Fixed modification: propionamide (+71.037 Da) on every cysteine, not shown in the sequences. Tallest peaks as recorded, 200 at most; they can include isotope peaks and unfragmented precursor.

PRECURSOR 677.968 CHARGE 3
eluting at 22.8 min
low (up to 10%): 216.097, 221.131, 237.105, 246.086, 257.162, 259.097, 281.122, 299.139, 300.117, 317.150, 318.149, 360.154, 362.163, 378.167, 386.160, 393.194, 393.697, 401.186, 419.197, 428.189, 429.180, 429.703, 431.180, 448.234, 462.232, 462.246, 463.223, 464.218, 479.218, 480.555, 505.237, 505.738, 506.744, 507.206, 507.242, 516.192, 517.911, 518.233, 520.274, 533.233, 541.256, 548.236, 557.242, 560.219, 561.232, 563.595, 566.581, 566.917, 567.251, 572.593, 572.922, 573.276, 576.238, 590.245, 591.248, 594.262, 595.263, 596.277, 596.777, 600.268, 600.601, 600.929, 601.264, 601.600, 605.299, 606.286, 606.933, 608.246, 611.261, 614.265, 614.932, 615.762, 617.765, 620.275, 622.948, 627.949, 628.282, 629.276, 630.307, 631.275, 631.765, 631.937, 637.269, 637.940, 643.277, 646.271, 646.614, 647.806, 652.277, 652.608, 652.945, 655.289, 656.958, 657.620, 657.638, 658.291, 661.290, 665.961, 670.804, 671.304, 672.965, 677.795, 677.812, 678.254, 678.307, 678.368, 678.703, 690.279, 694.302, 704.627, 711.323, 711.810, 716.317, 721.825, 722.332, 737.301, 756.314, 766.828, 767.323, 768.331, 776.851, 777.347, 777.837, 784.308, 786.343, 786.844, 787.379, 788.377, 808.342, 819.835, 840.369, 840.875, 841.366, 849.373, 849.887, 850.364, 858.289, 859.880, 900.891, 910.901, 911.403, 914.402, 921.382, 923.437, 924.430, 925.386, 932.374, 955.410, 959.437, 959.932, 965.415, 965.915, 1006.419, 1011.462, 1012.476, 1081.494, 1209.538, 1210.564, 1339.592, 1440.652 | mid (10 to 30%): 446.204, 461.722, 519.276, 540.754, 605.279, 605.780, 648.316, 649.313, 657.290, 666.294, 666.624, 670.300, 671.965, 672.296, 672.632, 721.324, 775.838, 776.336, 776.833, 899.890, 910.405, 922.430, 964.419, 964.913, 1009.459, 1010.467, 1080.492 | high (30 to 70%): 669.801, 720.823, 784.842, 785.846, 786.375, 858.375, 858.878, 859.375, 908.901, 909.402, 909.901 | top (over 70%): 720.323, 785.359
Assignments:
448.234: y3 +CVR
519.276: y4 +A
648.316: y5 +E
785.359: y6 +H
393.194: y6++
922.430: y7 +H
461.722: y7++
1009.459: y8 +S
505.237: y8++
1080.492: y9 +A
540.754: y9++
1209.538: y10 +E
605.279: y10++
669.801: y11++ +E
720.323: y12++ +T
784.842: y13++ +E
858.375: y14++ +F
908.901: y15++ +T
959.437: y16++ +T
216.097: b2 +NT
317.150: b3 +T
464.218: b4 +F
694.302: b6 +ET
257.162: y2-NH3
630.307: y5-H2O
631.275: y5-NH3
768.331: y6-NH3
596.277: y10-H2O++
661.290: y11-NH3++
711.323: y12-H2O++
711.810: y12-NH3++
775.838: y13-H2O++
849.373: y14-H2O++
899.890: y15-H2O++
299.139: b3-H2O
300.117: b3-NH3
446.204: b4-H2O
576.238: b5-NH3
1006.419: b9-NH3
615.762: b11-NH3++
784.308: b14-NH3++
671.965: prec-H2O+++
360.154: int TFE-H2O
378.167: int TFE
431.180: int TEEA
479.218: int TTFE
507.206: int FETE
393.697: y6++ iso1
505.738: y8++ iso1
541.256: y9++ iso1
596.777: y10-H2O++ iso1
605.780: y10++ iso1
606.286: y10++ iso2
649.313: y5 iso1
670.300: y11++ iso1
670.804: y11++ iso2
671.304: y11++ iso3
672.296: prec-H2O+++ iso1
672.632: prec-H2O+++ iso2
672.965: prec-H2O+++ iso3
720.823: y12++ iso1
721.324: y12++ iso2
721.825: y12++ iso3
776.336: y13-H2O++ iso1
776.833: y13-H2O++ iso2
858.878: y14++ iso1
859.375: y14++ iso2
859.880: y14++ iso3
909.402: y15++ iso1
909.901: y15++ iso2
910.405: y15++ iso3
923.437: y7 iso1
959.932: y16++ iso1
1010.467: y8 iso1
1011.462: y8 iso2
1081.494: y9 iso1
Peptide call: NTTFETEEASHHEACVR
Confidence: very high, 99%
Other contenders: none close
Modifications: only the fixed ones; Matched intensity: 68%; Backbone bonds with an ion: 14 of 16; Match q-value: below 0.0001; Protein: Septin-8 (SEPTIN8, Q92599); Organism: Homo sapiens

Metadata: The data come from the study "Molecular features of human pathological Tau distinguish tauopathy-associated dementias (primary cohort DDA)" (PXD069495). Sample organism: Homo sapiens. Sample details: material: cerebral cortex; clinical group: chronic traumatic encephalopathy; extract: sarkosyl-insoluble fraction. Enzyme: trypsin. Spectra from timsTOF Pro.